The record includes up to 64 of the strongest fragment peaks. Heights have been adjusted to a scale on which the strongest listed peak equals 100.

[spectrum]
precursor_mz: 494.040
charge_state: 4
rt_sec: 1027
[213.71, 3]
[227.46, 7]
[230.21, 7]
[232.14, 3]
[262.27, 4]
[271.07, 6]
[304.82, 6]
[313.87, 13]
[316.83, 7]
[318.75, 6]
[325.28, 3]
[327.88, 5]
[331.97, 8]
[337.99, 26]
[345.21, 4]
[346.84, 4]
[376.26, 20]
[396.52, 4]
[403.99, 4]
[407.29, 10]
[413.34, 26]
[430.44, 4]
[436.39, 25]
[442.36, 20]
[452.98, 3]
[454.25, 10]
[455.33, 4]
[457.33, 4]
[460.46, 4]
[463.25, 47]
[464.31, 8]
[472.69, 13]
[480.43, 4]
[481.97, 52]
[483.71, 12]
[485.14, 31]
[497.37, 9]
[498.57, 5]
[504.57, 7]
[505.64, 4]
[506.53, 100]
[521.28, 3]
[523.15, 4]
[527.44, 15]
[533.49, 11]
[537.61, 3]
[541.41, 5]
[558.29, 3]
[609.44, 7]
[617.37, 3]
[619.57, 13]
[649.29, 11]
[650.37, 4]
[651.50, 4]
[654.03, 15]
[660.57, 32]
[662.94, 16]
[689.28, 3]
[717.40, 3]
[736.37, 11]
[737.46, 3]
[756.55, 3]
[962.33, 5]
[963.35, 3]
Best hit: [TMT6plex]-SHSIK[TMT6plex]PESWSK[TMT6plex]
Conf.: confident, 99%
Modifications: a TMT 6/10/11-plex tag on the N-terminus, a TMT 6/10/11-plex tag on K5 and a TMT 6/10/11-plex tag on K11; Calculated monoisotopic mass: 1972.1350 Da; Taxon: Homo sapiens; Measured neutral mass: 1972.131 Da; Order not shown by the fragments: S1-H2, P6-E7
Labelled peaks:
- y(2)++, 232.14
- b(3)++, 271.07
- b(5)+++, 337.99
- y(1)+, 376.26
- b(7)+++, 413.34
- b(8)+++, 442.36
- b(2)+, 454.25
- b(2)+ 13C, 455.33
- y(2)+, 463.25
- y(2)+ 13C, 464.31
- y(6)++, 481.97
- b(5)-H2O++, 497.37
- b(5)++, 506.53
- b(10)+++, 533.49
- b(7)++, 619.57
- y(3)+, 649.29
- y(3)+ 13C, 650.37
- b(8)-H2O++, 654.03
- y(7)++, 660.57
- b(8)++, 662.94
- y(4)+, 736.37
- y(4)+ 13C, 737.46

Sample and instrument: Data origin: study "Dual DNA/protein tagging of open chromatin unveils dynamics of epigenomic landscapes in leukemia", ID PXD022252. The sample material stems from Homo sapiens. The sample: material: nuclear lysate; extract: streptavidin enrichment of biotin-tagged chromatin proteins. The proteins had been digested by trypsin. Measured on LTQ Orbitrap (CID). Expect fragment mass errors of up to 0.5 m/z.